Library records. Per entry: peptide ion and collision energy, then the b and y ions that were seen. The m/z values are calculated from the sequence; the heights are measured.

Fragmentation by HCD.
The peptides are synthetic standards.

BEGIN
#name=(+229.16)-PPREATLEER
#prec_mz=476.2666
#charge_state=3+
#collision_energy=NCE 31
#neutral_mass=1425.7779
          m/z    norm. int.    assignment
=========================================
      175.119            68            y1
      290.692            14          b3++
      304.162            68            y2
      324.172             1          y5++
      327.223             2            b1
      355.213             6          b4++
      390.732             4          b5++
      433.204             9            y3
      441.256            10          b6++
      497.798            14          b7++
      546.288            11            y4
      550.788             4          y9++
      562.319           100          b8++
      626.840            45          b9++
      647.336            15            y5
      718.373            10            y6
      847.416            10            y7
END

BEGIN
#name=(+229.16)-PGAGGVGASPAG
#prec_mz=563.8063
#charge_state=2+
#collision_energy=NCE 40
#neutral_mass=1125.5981
          m/z    norm. int.    assignment
=========================================
      147.076             6            y2
      244.129           100            y3
      331.161             9            y4
      384.244             7            b2
      455.282            15            b3
      512.303            12            b4
      569.324            56            b5
      668.393            35            b6
      725.414            68            b7
      796.451            48            b8
      883.484            29            b9
END

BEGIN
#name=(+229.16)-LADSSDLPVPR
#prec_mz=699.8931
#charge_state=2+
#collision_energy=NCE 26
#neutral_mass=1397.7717
          m/z    norm. int.    assignment
=========================================
      272.172             5            y2
      343.254            10            b1
      414.291             4            b2
      468.293             6            y4
      529.318            26            b3
      581.377           100            y5
      616.350             1            b4
      696.404             1            y6
      703.382             1            b5
      818.409            90            b6
      870.468            21            y8
      931.493            10            b7
      985.495             4            y9
     1028.546             1            b8
     1056.532             9           y10
     1127.615             9            b9
END

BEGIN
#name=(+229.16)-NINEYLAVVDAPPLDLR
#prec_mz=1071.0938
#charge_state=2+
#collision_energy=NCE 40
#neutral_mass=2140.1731
          m/z    norm. int.    assignment
=========================================
      175.119            24            y1
      288.203           100            y2
      344.213            42            b1
      403.230             3            y3
      457.297            15            b2
      571.340            17            b3
      613.367             5            y5
      700.383            33            b4
      710.420            17            y6
      781.457            71            y7
      863.446            32            b5
      896.484             4            y8
      976.530            22            b6
      995.552             4            y9
     1047.567            21            b7
     1094.620             3           y10
     1146.636             8            b8
     1165.658             5           y11
     1245.704             2            b9
     1278.742             4           y12
     1360.731             8           b10
     1441.805             4           y13
     1570.848             2           y14
     1684.891             4           y15
END

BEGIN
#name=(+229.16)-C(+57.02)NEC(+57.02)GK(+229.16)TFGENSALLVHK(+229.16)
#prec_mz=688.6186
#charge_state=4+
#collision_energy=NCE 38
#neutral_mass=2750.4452
          m/z    norm. int.    assignment
=========================================
      257.171            69          y2++
      306.705            15          y3++
      363.247             6          y4++
      376.276            95            y1
      390.201             3            b1
      419.789             3          y5++
      504.244             3            b2
      513.335           100            y2
      604.302            16          b6++
      612.403            42            y3
      633.286             7            b3
      654.826            27          b7++
      725.487            21            y4
      728.360            22          b8++
      756.871             8          b9++
      821.392            19         b10++
      838.571             5            y5
      878.413            19         b11++
      921.929            28         b12++
      957.448            49         b13++
     1013.990            27         b14++
     1070.532             7         b15++
END

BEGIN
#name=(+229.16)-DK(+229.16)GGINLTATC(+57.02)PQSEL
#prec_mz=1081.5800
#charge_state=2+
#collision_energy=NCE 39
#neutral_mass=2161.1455
          m/z    norm. int.    assignment
=========================================
      132.102             4            y1
      345.197            52            b1
      476.235             4            y4
      573.288            40            y5
      629.382           100          b8++
      664.901            48          b9++
      702.455            21            b2
      715.424            25         b10++
      733.319             4            y6
      759.477            17            b3
      795.440             6         b11++
      816.498            40            b4
      929.582            29            b5
     1043.625            81            b6
     1156.709            31            b7
     1257.757            27            b8
     1328.794            17            b9
     1429.842             8           b10
END

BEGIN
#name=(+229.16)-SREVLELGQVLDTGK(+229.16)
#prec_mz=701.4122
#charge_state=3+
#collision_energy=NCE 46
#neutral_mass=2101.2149
          m/z    norm. int.    assignment
=========================================
      237.155             5          b2++
      301.677            18          b3++
      317.202            18            b1
      351.211            13          b4++
      376.276           100            y1
      407.753            12          b5++
      433.297            49            y2
      472.274            61          b6++
      528.816            12          b7++
      534.345            66            y3
      557.327            41          b8++
      602.346            11            b3
      621.356            26          b9++
      649.372            48            y4
      762.456            22            y5
      814.498            16            b5
      861.524             5            y6
      943.541            31            b6
     1056.625            11            b7
     1113.646            22            b8
     1241.705            10            b9
END

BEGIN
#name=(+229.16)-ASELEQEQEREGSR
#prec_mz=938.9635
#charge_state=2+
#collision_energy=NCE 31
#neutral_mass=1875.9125
          m/z    norm. int.    assignment
=========================================
      319.172            40            y3
      604.316            20            y5
      759.409            40            b5
      851.908            20         b13++
      861.417           100            y7
     1016.510            20            b7
     1118.518            20            y9
     1273.611            20            b9
END

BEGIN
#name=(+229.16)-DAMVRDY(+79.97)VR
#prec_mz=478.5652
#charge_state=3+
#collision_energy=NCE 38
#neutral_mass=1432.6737
          m/z    norm. int.    assignment
=========================================
      175.119            66            y1
      259.112             3          y3++
      274.187            10            y2
      316.626             1          y4++
      345.197            42            b1
      394.676            10          y5++
      401.726            21          b5++
      416.234            89            b2
      444.210            11          y6++
      459.239           100          b6++
      509.731             6          y7++
      517.217            33            y3
      545.249            83          y8++
      547.275            82            b3
      580.754            53          b7++
      630.288            21          b8++
      632.244            41            y4
      646.343            11            b4
END

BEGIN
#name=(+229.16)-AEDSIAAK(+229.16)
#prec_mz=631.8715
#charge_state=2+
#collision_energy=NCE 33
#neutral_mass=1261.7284
          m/z    norm. int.    assignment
=========================================
      301.207            26            b1
      376.276            41            y1
      430.250            26            b2
      447.313            29            y2
      518.350            49            y3
      545.277           100            b3
      718.466            96            y5
      745.393            41            b5
      816.430            24            b6
      833.493            18            y6
      887.467            24            b7
      962.536            17            y7
END

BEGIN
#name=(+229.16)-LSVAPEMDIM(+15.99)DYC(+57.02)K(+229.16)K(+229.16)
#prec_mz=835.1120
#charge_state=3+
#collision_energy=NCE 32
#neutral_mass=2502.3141
          m/z    norm. int.    assignment
=========================================
      343.254            39            b1
      367.270             4          y2++
      376.276            19            y1
      430.286            25            b2
      447.286             5          y3++
      528.817           100          y4++
      586.331            13          y5++
      600.392            75            b4
      659.849             6          y6++
      697.445             1            b5
      716.391            31          y7++
      733.534             5            y2
      773.904             5          y8++
      826.487            16            b6
      839.424             7          y9++
      893.564            10            y3
      903.946             1         y10++
      952.472            32         y11++
      957.528             5            b7
      987.991            17         y12++
     1037.525             6         y13++
     1056.628             9            y4
     1064.530             4         b14++
     1072.555            39            b8
     1081.041            15         y14++
     1171.655             8            y5
     1185.639             5            b9
     1318.690             2            y6
     1447.701             7           b11
     1546.801             2            y8
END

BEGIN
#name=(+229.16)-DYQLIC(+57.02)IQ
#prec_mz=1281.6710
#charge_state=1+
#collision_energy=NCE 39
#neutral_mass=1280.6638
          m/z    norm. int.    assignment
=========================================
      147.076             2            y1
      260.160             1            y2
      345.197            43            b1
      508.260            34            b2
      636.319           100            b3
      749.403            37            b4
      862.487            10            b5
     1022.518             3            b6
END